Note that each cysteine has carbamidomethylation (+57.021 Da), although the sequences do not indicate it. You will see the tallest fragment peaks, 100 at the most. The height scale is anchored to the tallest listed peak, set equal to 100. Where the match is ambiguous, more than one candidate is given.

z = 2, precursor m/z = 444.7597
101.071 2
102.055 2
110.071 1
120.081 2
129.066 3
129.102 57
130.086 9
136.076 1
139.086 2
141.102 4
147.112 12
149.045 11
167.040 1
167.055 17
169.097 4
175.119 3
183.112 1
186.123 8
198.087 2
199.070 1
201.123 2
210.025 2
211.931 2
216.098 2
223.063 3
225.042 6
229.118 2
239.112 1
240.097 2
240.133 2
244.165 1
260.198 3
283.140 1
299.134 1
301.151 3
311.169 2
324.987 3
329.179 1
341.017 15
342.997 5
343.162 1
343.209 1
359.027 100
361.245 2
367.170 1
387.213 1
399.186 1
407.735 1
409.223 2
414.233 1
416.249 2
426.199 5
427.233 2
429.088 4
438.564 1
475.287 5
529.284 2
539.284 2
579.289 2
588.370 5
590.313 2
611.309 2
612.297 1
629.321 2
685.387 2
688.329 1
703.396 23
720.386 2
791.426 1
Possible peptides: {"GKDINTIK": "confident, 99%"}
Precursor error: -3.1 ppm
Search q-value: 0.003
Measured neutral mass: 887.505 Da
Order not fixed by the main ion series: none
Interpreted peaks:
* 129.102 = y1-H2O
* 703.396 = y6
* 147.112 = y1
* 130.086 = y1-NH3
* 186.123 = b2
* 475.287 = y4
* 588.370 = y5
* 169.097 = b2-NH3
* 260.198 = y2
* 301.151 = b3
* 361.245 = y3
* 685.387 = y6-H2O
* 416.249 = y7++
* 611.309 = b6-H2O
* 629.321 = b6
* 311.169 = internal-INT-H2O
* 612.297 = b6-NH3
* 283.140 = b3-H2O
* 329.179 = internal-INT
* 407.735 = y7-NH3++
* 343.162 = internal-DIN
* 414.233 = b4

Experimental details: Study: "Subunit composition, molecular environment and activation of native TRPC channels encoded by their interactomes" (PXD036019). The study covers Mus musculus and Rattus norvegicus. Recorded for this sample: material: brain plasma membrane-enriched fraction; genotype: TRPC1 knockout; treatment: affinity purification with anti-TRPC1 antibodies (1A+1B); extract: solubilised in ComplexioLyte CL-91. The proteins underwent trypsin digestion.